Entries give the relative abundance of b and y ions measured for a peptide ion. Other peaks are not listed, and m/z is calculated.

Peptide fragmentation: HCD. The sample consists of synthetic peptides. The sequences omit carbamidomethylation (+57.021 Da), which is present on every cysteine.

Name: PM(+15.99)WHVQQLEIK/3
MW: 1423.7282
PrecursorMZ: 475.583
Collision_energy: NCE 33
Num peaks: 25
147.113 94 y1
245.095 20 b2
260.197 85 y2
284.620 26 b4^2+
334.155 8 b5^2+
389.239 8 y3
398.184 25 b6^2+
431.175 8 b3
462.213 100 b7^2+
497.788 25 y8^2+
502.324 16 y4
518.755 26 b8^2+
568.234 46 b4
583.277 26 b9^2+
590.827 19 y9^2+
630.382 22 y5
664.345 27 y10^2+
667.302 19 b5
758.441 30 y6
795.361 13 b6
857.509 13 y7
923.419 9 b7
994.568 5 y8
1036.503 6 b8
1165.546 4 b9

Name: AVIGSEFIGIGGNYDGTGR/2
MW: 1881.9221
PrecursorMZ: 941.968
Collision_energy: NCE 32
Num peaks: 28
171.113 14 b2
175.119 6 y1
232.140 4 y2
284.197 4 b3
333.188 2 y3
341.218 5 b4
390.210 45 y4
428.250 2 b5
505.237 7 y5
505.239 7 y10^2+
557.293 7 b6
668.300 5 y6
704.361 12 b7
782.343 4 y7
817.445 2 b8
839.364 14 y8
856.916 1 y17^2+
874.467 6 b9
896.386 68 y9
987.551 2 b10
1009.470 16 y10
1066.491 100 y11
1179.575 33 y12
1326.644 22 y13
1455.686 7 y14
1542.718 5 y15
1599.740 11 y16
1712.824 3 y17

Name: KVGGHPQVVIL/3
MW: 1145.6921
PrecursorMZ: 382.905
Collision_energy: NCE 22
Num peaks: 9
132.102 41 y1
245.186 4 y2
352.696 13 b7^2+
402.230 47 b8^2+
451.764 100 b9^2+
479.272 3 b5
508.306 33 b10^2+
803.452 5 b8
902.521 13 b9

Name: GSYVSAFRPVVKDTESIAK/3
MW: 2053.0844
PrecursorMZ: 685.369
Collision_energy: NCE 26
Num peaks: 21
145.061 2 b2
147.113 5 y1
218.150 2 y2
308.124 12 b3
407.193 5 b4
418.266 2 y4
446.243 2 y8^2+
494.225 2 b5
648.356 2 y6
671.888 2 y12^2+
745.422 11 y13^2+
763.383 6 y7
780.941 21 y14^2+
824.457 100 y15^2+
873.991 40 y16^2+
891.478 3 y8
954.497 4 b18^2+
955.523 11 y17^2+
1064.552 2 b10
1163.621 2 b11
1186.668 3 y11

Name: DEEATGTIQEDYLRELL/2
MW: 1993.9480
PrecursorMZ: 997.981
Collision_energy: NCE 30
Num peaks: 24
132.102 5 y1
245.077 93 b2
245.186 7 y2
374.119 93 b3
374.229 3 y3
445.157 52 b4
530.330 47 y4
546.204 29 b5
603.226 7 b6
643.414 26 y5
704.273 18 b7
775.907 2 y13^2+
806.477 34 y6
875.892 4 b15^2+
921.504 35 y7
945.416 3 b9
1050.547 47 y8
1074.459 3 b10
1178.605 100 y9
1291.689 55 y10
1392.737 29 y11
1449.758 79 y12
1550.806 41 y13
1621.843 15 y14